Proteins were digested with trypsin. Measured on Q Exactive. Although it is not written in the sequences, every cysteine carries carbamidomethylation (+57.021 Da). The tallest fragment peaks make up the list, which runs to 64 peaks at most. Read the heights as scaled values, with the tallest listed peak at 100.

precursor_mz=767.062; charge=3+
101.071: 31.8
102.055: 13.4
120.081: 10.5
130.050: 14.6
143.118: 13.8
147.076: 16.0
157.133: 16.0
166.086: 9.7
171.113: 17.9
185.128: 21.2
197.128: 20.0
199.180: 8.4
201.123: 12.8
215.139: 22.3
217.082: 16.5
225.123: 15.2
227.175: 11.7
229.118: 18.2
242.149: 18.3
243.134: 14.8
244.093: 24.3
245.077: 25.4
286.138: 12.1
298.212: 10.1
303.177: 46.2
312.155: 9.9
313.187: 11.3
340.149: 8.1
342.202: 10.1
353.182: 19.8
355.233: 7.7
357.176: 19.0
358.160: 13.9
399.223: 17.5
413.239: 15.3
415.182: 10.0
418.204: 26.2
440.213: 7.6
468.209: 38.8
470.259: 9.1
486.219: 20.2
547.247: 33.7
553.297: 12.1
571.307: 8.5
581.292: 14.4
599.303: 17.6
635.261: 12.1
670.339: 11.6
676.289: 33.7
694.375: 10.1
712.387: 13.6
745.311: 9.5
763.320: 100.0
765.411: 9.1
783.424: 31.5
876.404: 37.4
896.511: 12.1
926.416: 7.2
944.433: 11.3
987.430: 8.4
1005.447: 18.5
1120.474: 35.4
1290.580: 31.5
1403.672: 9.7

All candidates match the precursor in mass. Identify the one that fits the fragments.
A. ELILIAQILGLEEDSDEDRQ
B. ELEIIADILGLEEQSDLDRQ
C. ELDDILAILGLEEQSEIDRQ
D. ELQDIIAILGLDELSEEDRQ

Choice D, ELQDIIAILGLDELSEEDRQ. Matched b and y fragment ions: 5 for A, 4 for B, 5 for C and 17 for D.

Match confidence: 99%
Annotated peaks: {"763.32": "y6", "303.18": "y2", "468.21": "b4-H2O", "876.40": "y7", "1120.47": "y9", "676.29": "y5", "547.25": "y4", "101.07": "Q immonium", "783.42": "b7", "1290.58": "y11", "418.20": "y3", "245.08": "internal-DE", "244.09": "internal-QD", "215.14": "a2", "185.13": "internal-IA", "486.22": "b4", "353.18": "b3-H2O", "357.18": "internal-LQD", "1005.45": "y8", "242.15": "internal-LQ", "229.12": "internal-DI", "171.11": "internal-LG", "599.30": "b5", "399.22": "internal-LGLD", "217.08": "internal-SE", "157.13": "internal-IA-CO", "147.08": "y1", "413.24": "internal-DIIA", "225.12": "b2-H2O", "243.13": "b2", "130.05": "y1-NH3", "581.29": "b5-H2O", "358.16": "internal-LDE", "143.12": "internal-LG-CO", "712.39": "b6", "102.06": "a1", "201.12": "internal-LS", "286.14": "internal-GLD", "896.51": "b8", "227.18": "internal-II", "298.21": "internal-IIA", "342.20": "internal-DII", "694.38": "b6-H2O", "415.18": "internal-GLDE", "1403.67": "y12", "745.31": "y6-H2O", "470.26": "internal-LQDI", "765.41": "b7-H2O", "571.31": "a5", "987.43": "y8-H2O", "199.18": "internal-II-CO", "340.15": "internal-LDE-H2O", "355.23": "internal-AILG"}